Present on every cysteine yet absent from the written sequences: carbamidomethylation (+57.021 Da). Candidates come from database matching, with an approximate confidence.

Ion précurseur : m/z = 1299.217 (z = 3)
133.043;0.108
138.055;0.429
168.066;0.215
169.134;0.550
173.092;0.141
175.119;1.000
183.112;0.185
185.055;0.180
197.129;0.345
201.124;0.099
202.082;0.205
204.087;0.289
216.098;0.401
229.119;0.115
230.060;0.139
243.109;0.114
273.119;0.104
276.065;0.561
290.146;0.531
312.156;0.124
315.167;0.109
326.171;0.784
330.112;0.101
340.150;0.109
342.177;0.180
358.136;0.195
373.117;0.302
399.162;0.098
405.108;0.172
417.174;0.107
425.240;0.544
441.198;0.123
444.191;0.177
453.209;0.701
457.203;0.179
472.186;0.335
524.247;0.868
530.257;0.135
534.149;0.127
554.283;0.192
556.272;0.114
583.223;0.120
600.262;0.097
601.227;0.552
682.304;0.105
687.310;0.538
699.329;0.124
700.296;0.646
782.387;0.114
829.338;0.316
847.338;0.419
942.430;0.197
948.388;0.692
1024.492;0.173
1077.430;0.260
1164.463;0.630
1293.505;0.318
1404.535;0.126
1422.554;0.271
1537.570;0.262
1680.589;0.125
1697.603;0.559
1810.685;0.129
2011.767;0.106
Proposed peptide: CDPVEVELDNQVVTASQSNICDEESETCYAYDR
Probability: 99%
Could also be: n/a
Modified residues: only the fixed ones
Backbone bonds with an ion: 22 of 32
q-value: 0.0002
Precursor neutral mass: 3894.629 Da
Peak identities: 175.119 = y1; 524.247 = y4; 326.171 = internal-PVE; 453.209 = y3; 948.388 = y7; 700.296 = b6; 1164.463 = y9; 276.065 = b2; 1697.603 = y13; 601.227 = b5; 169.134 = internal-PV-CO; 425.240 = internal-PVEV; 687.310 = y5; 290.146 = y2; 847.338 = y6; 216.098 = internal-SQ; 197.129 = internal-PV; 472.186 = b4; 1293.505 = y10; 829.338 = b7; 373.117 = b3; 1422.554 = y11; 1537.570 = y12; 1077.430 = y8; 202.082 = internal-SN; 942.430 = b8; 358.136 = internal-DNQ; 554.283 = internal-PVEVE; 183.112 = internal-VT-H2O; 342.177 = internal-NQV; 457.203 = internal-DNQV; 444.191 = a4; 405.108 = internal-CDE; 173.092 = internal-TA; 1810.685 = y14; 534.149 = internal-CDEE; 1404.535 = y11-H2O; 1680.589 = y13-NH3; 312.156 = internal-DPV; 441.198 = internal-DPVE; 583.223 = b5-H2O; 229.119 = internal-VE; 243.109 = internal-NQ; 315.167 = internal-SNI; 133.043 = a1; 417.174 = internal-SQSN; 2011.767 = y16; 273.119 = y2-NH3; 201.124 = internal-VT

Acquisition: Species sampled: Equus caballus. The study profiles the equine synovial fluid proteome to find protein markers that separate septic from non-septic joint disease, and osteoarthritis from osteochondrosis. Synovial fluid from clinically diagnosed horses and from healthy abattoir joints was compared by label-free quantitative proteomics. The runs here cover the healthy, osteoarthritis and osteochondrosis groups. Sample conditions: material: synovial fluid; health: osteoarthritis; extract: ProteoMiner low-abundance protein enrichment, on-bead tryptic digest. Protein cleavage by trypsin. MS used: Q Exactive.